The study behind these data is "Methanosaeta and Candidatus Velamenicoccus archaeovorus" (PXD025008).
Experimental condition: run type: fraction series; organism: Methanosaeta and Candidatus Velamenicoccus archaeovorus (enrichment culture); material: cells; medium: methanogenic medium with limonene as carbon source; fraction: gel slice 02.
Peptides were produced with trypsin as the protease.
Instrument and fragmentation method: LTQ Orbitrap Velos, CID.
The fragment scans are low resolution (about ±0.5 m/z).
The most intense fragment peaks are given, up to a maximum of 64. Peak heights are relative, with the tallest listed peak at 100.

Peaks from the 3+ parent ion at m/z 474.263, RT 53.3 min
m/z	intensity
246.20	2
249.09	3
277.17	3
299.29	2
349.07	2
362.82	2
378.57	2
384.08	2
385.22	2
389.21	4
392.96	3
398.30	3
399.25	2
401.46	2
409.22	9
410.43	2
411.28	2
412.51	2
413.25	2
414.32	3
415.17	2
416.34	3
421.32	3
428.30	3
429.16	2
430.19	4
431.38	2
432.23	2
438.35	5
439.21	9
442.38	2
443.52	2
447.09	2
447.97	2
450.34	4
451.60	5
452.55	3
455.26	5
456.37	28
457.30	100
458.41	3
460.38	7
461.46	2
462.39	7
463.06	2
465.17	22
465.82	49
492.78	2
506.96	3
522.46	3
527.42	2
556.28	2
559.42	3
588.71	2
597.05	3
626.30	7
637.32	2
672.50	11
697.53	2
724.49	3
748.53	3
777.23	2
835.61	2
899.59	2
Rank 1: KDILGVASDLYAR - 95%
Elemental formula: C63H105N17O20 | Matched intensity: 12% | Backbone bonds with an ion: 5 of 12 | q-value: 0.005
Assignments: 362.82 is y6 2+; 392.96 is b8 2+; 398.30 is y7 2+; 409.22 is y3; 439.21 is y8-NH3 2+ or y8-H2O 2+; 450.34 is b9 2+; 506.96 is b10 2+; 626.30 is b6; 724.49 is y6